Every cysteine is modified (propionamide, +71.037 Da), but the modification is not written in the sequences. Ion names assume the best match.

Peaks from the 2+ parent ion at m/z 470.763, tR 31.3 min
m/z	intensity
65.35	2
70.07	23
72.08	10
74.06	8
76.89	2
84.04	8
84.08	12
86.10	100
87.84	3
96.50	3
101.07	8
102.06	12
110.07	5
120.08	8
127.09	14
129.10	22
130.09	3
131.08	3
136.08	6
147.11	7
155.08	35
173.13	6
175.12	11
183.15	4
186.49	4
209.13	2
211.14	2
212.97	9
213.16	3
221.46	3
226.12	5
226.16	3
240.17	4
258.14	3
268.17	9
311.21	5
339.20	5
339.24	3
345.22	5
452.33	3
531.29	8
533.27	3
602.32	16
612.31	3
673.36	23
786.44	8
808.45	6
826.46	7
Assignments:
immonium P 70.07
immonium V 72.08
immonium L/I 86.10
a2 127.09
b2 155.08
y1 175.12
int(PL-CO) 183.15
int(PL) 211.14
a3 240.17
b3 268.17
a4 311.21
b4 339.20
y3 345.22
y5 531.29
y6 602.32
y7 673.36
y8 786.44
Sequence: GPLAAADVAR (firm)
Mods: none
Calculated mass: 939.5138 Da
Intensity explained: 62%
Bonds covered: 6 of 9
Observed mass: 939.511 Da
Order not shown by the fragments: G1-P2, A6-D7, V8-A9

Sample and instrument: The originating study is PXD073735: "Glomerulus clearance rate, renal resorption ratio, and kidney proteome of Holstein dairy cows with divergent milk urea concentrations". This one is from Bos taurus. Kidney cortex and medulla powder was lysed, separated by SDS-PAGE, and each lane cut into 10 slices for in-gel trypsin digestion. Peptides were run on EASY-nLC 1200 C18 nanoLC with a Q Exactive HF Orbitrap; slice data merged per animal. Sample conditions: strain: German Holstein; material: kidney cortex and medulla; medium: total mixed ration, 15% crude protein. Proteins were subjected to digestion with trypsin. Source instrument: Q Exactive HF.